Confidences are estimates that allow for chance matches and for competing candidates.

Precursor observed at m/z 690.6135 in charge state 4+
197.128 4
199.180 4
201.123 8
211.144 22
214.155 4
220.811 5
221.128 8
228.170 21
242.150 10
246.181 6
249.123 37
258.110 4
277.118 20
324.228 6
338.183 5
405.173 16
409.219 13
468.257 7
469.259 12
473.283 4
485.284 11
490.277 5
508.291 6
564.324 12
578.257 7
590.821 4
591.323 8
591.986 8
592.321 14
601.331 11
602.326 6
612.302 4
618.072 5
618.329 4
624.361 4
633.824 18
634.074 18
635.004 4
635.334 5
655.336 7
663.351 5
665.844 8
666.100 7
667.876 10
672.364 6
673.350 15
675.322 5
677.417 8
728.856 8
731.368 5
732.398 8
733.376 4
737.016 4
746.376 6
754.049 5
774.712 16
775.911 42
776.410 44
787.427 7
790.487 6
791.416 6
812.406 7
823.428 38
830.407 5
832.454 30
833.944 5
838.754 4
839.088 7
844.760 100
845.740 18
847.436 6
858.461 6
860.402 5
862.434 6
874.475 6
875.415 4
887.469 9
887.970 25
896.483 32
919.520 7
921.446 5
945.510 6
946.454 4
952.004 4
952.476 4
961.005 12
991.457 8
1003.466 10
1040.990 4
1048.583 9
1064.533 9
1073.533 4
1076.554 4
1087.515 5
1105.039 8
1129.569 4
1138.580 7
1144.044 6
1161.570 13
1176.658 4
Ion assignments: 246.181: y2, 874.475: y7, 945.510: y8, 1076.554: y9, 612.302: y10^2+, 991.457: y16^2+, 1040.990: y17^2+, 1105.039: y18^2+, 737.016: y18^3+, 1161.570: y19^2+, 774.712: y19^3+, 812.406: y20^3+, 844.760: y21^3+, 633.824: y21^4+, 887.469: y22^3+, 665.844: y22^4+, 228.170: b2, 838.754: b21^3+, 1129.569: y19-CH4SO^2+, 211.144: b2-NH3, 324.228: int PLL, 634.074: y21^4+ iso1, 666.100: y22^4+ iso1, 839.088: b21^3+ iso1
Candidate: VKPLLQVSRQEEEM[+15.9949]MAKEEELVK
P(correct): 0.80
Competing matches: VKPLLQVSRQEEEMM[+15.9949]AKEEELVK (0.20)
Too few site-determining ions to place the modification firmly.
Protein: Myosin-9 (MYH9, P35579)
Position in protein: 834-856
Organism: Homo sapiens
Further peaks fit a co-eluting peptide: TFNIKNDFTEEEEAQVR (3+, m/z 690.66): 249.123: b2, 473.283: y4, 602.326: y5, 731.368: y6, 860.402: y7

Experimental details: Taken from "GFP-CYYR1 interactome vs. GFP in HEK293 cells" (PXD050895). The biological source of the sample is Homo sapiens. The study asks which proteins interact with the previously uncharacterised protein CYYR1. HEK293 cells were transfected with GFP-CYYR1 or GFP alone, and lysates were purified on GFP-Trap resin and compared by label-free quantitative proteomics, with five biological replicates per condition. The sample: strain: HEK293; material: cell lysate; extract: GFP-Trap affinity pull-down. Protein digestion was performed with trypsin. Peptides were fragmented with HCD and the spectra were recorded on Q Exactive HF-X.